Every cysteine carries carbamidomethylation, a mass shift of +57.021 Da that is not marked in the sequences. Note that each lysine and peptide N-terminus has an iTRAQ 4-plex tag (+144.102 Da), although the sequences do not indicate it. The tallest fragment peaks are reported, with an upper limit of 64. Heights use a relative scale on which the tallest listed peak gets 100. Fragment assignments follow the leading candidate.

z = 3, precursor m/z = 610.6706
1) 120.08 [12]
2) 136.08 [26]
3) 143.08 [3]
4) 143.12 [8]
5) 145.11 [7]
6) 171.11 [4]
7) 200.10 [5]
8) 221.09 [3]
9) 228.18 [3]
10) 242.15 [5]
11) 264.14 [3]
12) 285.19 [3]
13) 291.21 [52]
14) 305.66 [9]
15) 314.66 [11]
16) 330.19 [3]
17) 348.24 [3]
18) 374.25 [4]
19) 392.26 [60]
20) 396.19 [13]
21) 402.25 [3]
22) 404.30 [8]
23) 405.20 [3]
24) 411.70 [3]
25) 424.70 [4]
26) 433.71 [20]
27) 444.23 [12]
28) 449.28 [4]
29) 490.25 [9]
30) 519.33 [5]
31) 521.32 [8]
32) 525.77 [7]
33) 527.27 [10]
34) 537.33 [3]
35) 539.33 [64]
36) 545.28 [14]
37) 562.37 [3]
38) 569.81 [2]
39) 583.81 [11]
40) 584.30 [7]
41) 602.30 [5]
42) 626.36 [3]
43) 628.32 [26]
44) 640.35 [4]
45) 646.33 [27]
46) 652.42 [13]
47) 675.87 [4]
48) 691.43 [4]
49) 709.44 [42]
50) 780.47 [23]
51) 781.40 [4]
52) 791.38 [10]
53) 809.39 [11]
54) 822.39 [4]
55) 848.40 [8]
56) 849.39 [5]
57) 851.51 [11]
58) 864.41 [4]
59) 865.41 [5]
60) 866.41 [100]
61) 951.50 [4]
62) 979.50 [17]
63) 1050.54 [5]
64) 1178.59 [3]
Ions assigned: [(291.21, "y1 +K"), (392.26, "y2 +T"), (539.33, "y3 +F"), (652.42, "y4 +L"), (709.44, "y5 +G"), (780.47, "y6 +A"), (851.51, "y7 +A"), (330.19, "b2 +AN"), (444.23, "b3 +N"), (545.28, "b4 +T"), (646.33, "b5 +T"), (809.39, "b6 +Y"), (866.41, "b7 +G"), (979.50, "b8 +L"), (1050.54, "b9 +A"), (1178.59, "b11 +AG"), (374.25, "y2-H2O"), (521.32, "y3-H2O"), (691.43, "y5-H2O"), (527.27, "b4-H2O"), (628.32, "b5-H2O"), (791.38, "b6-H2O"), (848.40, "b7-H2O"), (849.39, "b7-NH3"), (781.40, "a6"), (951.50, "a8"), (143.08, "int. AA"), (143.12, "int. GL-CO"), (171.11, "int. GL"), (200.10, "int. AAG"), (221.09, "int. YG"), (242.15, "int. GLA"), (120.08, "F immonium"), (136.08, "Y immonium"), (145.11, "whole tag")]
Interpretation: ANNTTYGLAAGLFTK
Confidence: 0.99
Modified residues: only the fixed ones
Mass error: -1.5 ppm
Explained intensity: 79%
Backbone bonds with an ion: 13 of 14
Source protein: Aldehyde dehydrogenase 1A1 (Aldh1a1, P24549)
Order not fixed by the main ion series: A1-N2

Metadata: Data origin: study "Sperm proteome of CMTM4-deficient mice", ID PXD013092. Species: Mus musculus. Experimental condition: material: sperm; itraq mix: Cmtm4 knockout and wild type. The digestion used trypsin. Mass spectrometer used: Q Exactive.